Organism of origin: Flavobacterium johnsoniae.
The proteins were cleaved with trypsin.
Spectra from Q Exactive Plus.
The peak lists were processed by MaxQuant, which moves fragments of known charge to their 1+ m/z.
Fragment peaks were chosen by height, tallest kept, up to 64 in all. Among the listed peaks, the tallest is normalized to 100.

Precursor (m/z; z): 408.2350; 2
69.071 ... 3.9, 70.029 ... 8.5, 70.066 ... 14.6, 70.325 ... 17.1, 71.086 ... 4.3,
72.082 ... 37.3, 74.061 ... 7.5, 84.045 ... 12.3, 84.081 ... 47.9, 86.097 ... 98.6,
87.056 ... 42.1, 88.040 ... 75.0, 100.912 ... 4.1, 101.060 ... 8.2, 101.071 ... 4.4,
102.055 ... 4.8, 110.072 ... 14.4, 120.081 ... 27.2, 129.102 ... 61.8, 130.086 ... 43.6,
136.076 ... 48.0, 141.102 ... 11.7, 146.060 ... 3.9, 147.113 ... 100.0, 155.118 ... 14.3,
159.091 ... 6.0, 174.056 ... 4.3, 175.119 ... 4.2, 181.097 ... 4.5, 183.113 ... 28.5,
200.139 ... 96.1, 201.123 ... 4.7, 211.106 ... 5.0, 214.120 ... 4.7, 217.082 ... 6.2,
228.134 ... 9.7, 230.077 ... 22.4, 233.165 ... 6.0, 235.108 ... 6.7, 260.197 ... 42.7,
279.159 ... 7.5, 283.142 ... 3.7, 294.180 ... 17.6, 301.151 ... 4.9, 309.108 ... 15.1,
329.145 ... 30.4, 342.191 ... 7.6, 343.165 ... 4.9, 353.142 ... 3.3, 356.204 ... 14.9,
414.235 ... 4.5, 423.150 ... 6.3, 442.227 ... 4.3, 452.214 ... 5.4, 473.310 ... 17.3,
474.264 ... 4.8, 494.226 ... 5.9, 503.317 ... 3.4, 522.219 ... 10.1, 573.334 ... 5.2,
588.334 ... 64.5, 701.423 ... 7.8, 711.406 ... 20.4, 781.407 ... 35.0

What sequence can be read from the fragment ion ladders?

With a charge of 2+, the precursor at m/z 408.2350 amounts to 814.455 Da as a neutral molecule.

y series, reading in from the C-terminus, initial value water plus a proton (19.018):
y1 147.113: +128.095 = K
y2 260.197: +113.084 = L/I
y4 473.310: +213.113 = maybe G + R, or N + V; order not shown
y5 588.334: +115.024 = D
y6 701.423: +113.089 = L/I
Going from the last y ion to the whole peptide (MH+): 114.04 = N

b series, N-terminal end first, starting from the mass of a proton (1.007):
b2 228.134: +227.127 = maybe A + R, or L/I + N, or Q + V; order not shown
b3 343.165: +115.031 = D

Putting the steps together: NLD{213.113}LK. This is not a full sequence. L stands for leucine or isoleucine, which have the same mass.

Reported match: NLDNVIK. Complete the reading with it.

- NV: calculated 213.111, observed 213.113
Calculated mass 814.455 Da; observed 814.455 Da.

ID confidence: confident, 98%
Peak annotations:
ion	m/z
Imm-V	72.082
Imm-K-NH3	84.081
Imm-L/I	86.097
a1	87.056
Imm-D	88.040
y1-H2O	129.102
y1-NH3	130.086
y1	147.113
a2	200.139
b2-NH3	211.106
int. NV	214.120
b2	228.134
int. DN	230.077
y2	260.197
int. DNV	329.145
b3	343.165
int. LDNV	442.227
y4	473.310
y5	588.334
y6	701.423